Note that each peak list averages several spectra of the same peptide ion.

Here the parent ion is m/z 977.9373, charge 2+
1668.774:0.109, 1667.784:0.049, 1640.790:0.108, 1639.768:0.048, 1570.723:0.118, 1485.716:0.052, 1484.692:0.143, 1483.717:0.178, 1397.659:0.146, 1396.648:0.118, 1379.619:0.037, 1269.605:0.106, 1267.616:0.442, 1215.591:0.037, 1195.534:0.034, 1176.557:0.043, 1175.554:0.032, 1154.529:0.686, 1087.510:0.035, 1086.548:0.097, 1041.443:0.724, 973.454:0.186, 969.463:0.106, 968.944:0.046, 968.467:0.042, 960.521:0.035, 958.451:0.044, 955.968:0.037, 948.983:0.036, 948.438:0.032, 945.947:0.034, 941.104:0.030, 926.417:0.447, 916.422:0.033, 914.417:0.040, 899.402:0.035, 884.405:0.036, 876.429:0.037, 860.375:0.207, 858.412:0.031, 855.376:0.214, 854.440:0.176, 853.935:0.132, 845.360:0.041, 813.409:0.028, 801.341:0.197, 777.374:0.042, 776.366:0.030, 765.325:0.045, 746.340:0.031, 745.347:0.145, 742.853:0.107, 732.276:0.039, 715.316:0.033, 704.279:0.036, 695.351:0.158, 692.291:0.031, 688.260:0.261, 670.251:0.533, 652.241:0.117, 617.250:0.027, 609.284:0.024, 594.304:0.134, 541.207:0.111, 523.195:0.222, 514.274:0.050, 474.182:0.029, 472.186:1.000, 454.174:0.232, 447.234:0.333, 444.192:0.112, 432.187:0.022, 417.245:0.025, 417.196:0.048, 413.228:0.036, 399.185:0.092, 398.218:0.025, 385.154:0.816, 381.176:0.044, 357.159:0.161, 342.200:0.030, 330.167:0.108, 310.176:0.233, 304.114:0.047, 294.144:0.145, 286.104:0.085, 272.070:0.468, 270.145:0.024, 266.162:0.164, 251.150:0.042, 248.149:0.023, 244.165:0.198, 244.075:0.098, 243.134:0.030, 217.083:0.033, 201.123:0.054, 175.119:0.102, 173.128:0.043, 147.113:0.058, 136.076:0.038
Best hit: Q(pyro)C(cam)LSSELLDAC(cam)TFHKY (99%)
Modified residues: cyclisation to pyroglutamate on Q1, carbamidomethylation on C2 and carbamidomethylation on C11
Explained intensity: 67%
Cleavages seen: 13 of 15
Protein: Inhibitor of carbonic anhydrase (Inhca, Q9DBD0)
Order taken from the database: Q1-C2, K15-Y16
Peak annotations: y2 (310.176) | y3 (447.234) | y4 (594.304) | y5 (695.351) | y6 (855.376) | y7 (926.417) | y8 (1041.443) | y9 (1154.529) | y10 (1267.616) | y11 (1396.648) | y13 (1570.723) | b2 (272.070) | b3 (385.154) | b4 (472.186) | b6 (688.260) | b7 (801.341) | y11-NH3 (1379.619) | b4-H2O (454.174) | b5-H2O (541.207) | b6-H2O (670.251) | a2 (244.075) | a3 (357.159) | a4 (444.192) | internal LS-CO (173.128) | internal LS (201.123) | internal SE (217.083) | internal EL (243.134) | internal HK (266.162) | internal SSE-H2O (286.104) | internal SSE (304.114) | internal SEL (330.167) | internal LLD (342.200) | internal FHK (413.228) | internal LSSE (417.196) | internal TFHK (514.274) | immonium Y (136.076) | y11 M+1 (1397.659)

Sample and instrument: The biological source of the sample is Mus musculus. Fragmentation by HCD.